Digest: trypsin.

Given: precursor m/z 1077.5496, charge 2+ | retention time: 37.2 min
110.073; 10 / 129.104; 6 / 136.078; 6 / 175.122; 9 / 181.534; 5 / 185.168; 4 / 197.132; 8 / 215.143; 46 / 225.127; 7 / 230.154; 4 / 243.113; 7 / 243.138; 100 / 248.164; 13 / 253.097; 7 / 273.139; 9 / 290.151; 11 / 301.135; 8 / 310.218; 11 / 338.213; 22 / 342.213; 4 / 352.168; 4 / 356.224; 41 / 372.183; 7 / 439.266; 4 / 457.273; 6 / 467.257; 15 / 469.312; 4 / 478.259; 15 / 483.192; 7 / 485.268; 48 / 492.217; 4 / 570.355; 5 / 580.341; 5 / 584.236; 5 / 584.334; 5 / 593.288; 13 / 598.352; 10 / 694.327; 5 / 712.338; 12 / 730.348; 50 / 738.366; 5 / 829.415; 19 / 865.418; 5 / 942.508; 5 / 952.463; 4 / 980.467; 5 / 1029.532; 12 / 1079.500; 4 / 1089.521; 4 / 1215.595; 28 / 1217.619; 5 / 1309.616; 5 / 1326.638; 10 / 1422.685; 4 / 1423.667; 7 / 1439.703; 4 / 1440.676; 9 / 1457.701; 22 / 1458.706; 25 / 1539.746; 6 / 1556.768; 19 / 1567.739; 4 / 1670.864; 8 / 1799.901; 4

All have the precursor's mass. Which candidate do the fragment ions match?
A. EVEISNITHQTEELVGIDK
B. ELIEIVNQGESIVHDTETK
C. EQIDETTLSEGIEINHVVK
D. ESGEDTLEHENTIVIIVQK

Selected: B, ELIEIVNQGESIVHDTETK. The b and y ion matches total 0 for A, 14 for B, 0 for C and 0 for D.

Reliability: high
Annotated peaks: 110.073 (imm. H), 129.104 (y1-18), 215.143 (a2), 225.127 (b2-18), 230.154 (y2-18), 243.113 (internal NQ), 243.138 (b2), 248.164 (y2), 253.097 (internal HD), 338.213 (b3-18), 352.168 (internal VHD), 356.224 (b3), 457.273 (a4), 467.257 (b4-18), 469.312 (internal LIEI), 478.259 (y4), 483.192 (internal HDTE), 485.268 (b4), 570.355 (a5), 580.341 (b5-18), 593.288 (y5), 598.352 (b5), 712.338 (y6-18), 730.348 (y6), 829.415 (y7), 942.508 (y8), 1029.532 (y9), 1215.595 (y11), 1326.638 (y12-17), 1439.703 (y13-18), 1440.676 (y13-17), 1457.701 (y13), 1458.706 (y13 13C), 1539.746 (y14-17), 1556.768 (y14)